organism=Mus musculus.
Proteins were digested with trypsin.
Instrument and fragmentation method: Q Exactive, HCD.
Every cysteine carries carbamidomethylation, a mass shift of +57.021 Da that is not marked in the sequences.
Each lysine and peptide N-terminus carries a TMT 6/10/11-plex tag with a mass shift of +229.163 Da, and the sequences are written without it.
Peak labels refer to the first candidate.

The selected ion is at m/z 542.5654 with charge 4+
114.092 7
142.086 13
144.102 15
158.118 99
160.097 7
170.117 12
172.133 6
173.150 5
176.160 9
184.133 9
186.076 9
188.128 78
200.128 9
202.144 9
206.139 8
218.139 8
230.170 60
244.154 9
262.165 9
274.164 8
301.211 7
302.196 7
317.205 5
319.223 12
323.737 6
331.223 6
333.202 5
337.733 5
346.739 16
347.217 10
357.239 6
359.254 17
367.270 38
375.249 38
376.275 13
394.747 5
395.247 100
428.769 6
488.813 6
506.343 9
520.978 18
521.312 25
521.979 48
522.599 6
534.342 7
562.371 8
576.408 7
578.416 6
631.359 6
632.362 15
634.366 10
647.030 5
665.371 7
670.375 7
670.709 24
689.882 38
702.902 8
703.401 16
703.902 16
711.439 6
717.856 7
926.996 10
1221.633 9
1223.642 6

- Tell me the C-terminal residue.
  Lysine, symbol K.

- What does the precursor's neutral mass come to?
  With 1.00728 as the proton mass, (m/z − 1.00728) × 4 = 2166.232 Da.

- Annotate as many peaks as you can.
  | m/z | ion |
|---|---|
| 230.170 | intact tag |
| 317.205 | b1 |
| 337.733 | b2++ |
| 367.270 | y2++ |
| 376.275 | y1 |
| 395.247 | b3++ |
| 488.813 | y4++ |
| 689.882 | y8++ |
| 717.856 | b9++ |

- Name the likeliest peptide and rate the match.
  SKN(+0.98)GSEEQDKK [very strong, 99%]

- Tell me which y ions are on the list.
  y1, y2, y4 and y8.